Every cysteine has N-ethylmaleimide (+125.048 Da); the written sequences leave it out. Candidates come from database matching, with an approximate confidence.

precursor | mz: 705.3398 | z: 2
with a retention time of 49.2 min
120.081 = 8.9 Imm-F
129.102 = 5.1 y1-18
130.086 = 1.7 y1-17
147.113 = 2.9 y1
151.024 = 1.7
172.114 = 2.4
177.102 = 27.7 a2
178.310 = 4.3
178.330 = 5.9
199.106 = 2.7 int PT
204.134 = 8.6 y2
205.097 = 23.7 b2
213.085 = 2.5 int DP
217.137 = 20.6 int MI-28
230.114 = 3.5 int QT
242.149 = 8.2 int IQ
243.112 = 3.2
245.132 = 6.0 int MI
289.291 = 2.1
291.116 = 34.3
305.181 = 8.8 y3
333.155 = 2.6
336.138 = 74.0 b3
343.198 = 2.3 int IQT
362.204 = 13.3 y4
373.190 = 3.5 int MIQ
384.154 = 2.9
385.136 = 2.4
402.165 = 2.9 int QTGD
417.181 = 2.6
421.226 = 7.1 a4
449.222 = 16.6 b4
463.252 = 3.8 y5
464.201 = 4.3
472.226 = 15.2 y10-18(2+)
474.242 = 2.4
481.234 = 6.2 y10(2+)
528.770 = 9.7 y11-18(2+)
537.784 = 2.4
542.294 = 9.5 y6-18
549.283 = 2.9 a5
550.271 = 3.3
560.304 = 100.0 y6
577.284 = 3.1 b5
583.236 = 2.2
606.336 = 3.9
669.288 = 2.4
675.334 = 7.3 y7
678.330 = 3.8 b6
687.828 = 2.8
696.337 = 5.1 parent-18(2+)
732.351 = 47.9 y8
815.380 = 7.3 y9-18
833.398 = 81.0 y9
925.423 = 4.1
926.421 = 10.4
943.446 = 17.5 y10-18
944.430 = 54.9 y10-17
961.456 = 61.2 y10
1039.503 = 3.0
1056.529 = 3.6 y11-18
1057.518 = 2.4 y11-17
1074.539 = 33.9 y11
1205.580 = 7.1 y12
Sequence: GFMIQTGDPTGTGK - 99%
Formula: C60H96N16O21S; Precursor mass error: -0.4 ppm; Explained intensity: 87%; Bond coverage: 12 of 13; Measured neutral mass: 1408.665 Da; Residues the ladder does not order: G1-F2

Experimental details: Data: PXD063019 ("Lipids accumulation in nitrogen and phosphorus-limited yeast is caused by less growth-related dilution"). Species in the dataset: Yarrowia lipolytica and Rhodotorula toruloides. Sample conditions: strain: IFO0880; material: cells; method: label-free data-dependent acquisition, Orbitrap Fusion Lumos. The proteins underwent trypsin digestion. Fragment ions were generated by HCD.